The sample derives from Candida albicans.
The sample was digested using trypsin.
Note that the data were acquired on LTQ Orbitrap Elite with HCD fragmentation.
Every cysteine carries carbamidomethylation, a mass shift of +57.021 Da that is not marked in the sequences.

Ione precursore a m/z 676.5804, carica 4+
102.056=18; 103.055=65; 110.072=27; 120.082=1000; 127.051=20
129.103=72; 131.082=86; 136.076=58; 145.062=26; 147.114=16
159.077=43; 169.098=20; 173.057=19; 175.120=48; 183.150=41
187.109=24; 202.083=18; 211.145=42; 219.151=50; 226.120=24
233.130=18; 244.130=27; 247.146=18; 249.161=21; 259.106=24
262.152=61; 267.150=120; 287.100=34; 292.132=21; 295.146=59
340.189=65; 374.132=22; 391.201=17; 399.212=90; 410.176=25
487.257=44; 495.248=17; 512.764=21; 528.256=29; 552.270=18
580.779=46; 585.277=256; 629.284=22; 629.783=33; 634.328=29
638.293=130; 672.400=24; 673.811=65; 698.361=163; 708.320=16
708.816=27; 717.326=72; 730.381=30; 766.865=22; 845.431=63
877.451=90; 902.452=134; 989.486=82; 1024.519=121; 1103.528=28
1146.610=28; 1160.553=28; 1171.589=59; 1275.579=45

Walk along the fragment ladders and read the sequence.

The precursor's neutral mass is 2702.292 Da, given m/z 676.5804 and charge 4+.

y ions in order from the C-terminus, measured from water plus a proton (19.018):
y1 175.120: +156.102 = R
y2 262.152: +87.032 = S
y3 399.212: +137.060 = H
y4 528.256: +129.044 = E
y5 585.277: +57.021 = G
y6 698.361: +113.084 = L/I
y7 845.431: +147.070 = F
y8 902.452: +57.021 = G
y9 989.486: +87.034 = S
y10 1103.528: +114.042 = N
y11 1160.553: +57.025 = G
y12 1275.579: +115.026 = perhaps D
Remainder from the last y ion to MH+: 1427.72 = a stretch of undetermined residues

b series (read from the N-terminus; start 1.007, a proton):
b2 295.146: +294.139 = perhaps F + F
b3 410.176: +115.030 = D
b? 877.451: +467.275 = a stretch of undetermined residues
b? 1024.519: +147.068 = F
b? 1171.589: +147.070 = F

From b 1171.589, y 1275.579 and the neutral mass: 257.14 = possibly E + K, or R + T (order not shown)

What the steps support is (294.139 Da)D(467.275 Da)FF(257.14 Da)(115.026 Da)GNSGFLGEHSR; they leave the rest open. L is written for L/I.

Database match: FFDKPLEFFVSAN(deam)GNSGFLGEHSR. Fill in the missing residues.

294.139 = FF (calculated 294.137)
467.275 = KPLE (calculated 467.274)
257.14 = VSA (calculated 257.138)
115.026 = N(deam) (calculated 115.027)
Whole peptide: calculated 2702.277 Da, measured 2702.292.

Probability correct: 99%
Matched peaks:
m/z 102.056: imm. E
m/z 110.072: imm. H
m/z 120.082: imm. F
m/z 127.051: int SG-H2O
m/z 131.082: int SA-CO
m/z 145.062: int SG
m/z 159.077: int SA
m/z 169.098: int VS-H2O
m/z 173.057: int N(deam)G
m/z 175.120: y1
m/z 183.150: int PL-CO
m/z 187.109: int VS
m/z 202.083: int NS
m/z 211.145: int PL
m/z 219.151: int FV-CO
m/z 244.130: int DK
m/z 247.146: int FV
m/z 259.106: int GNS
m/z 262.152: y2
m/z 267.150: a2
m/z 287.100: int N(deam)GN
m/z 292.132: int SGF
m/z 295.146: b2
m/z 340.189: int PLE
m/z 374.132: int N(deam)GNS
m/z 391.201: int FDK
m/z 399.212: y3
m/z 410.176: b3
m/z 487.257: int PLEF
m/z 495.248: y9^2+
m/z 512.764: b8^2+
m/z 528.256: y4
m/z 552.270: y10^2+
m/z 580.779: y11^2+
m/z 585.277: y5
m/z 629.284: y12-H2O^2+
m/z 629.783: y12-NH3^2+
m/z 634.328: int PLEFF
m/z 638.293: y12^2+
m/z 673.811: y13^2+
m/z 698.361: y6
m/z 708.320: y14-H2O^2+
m/z 708.816: y14-NH3^2+
m/z 717.326: y14^2+
m/z 766.865: y15^2+
m/z 845.431: y7
m/z 877.451: b7
m/z 902.452: y8
m/z 989.486: y9
m/z 1024.519: b8
m/z 1103.528: y10
m/z 1160.553: y11
m/z 1171.589: b9
m/z 1275.579: y12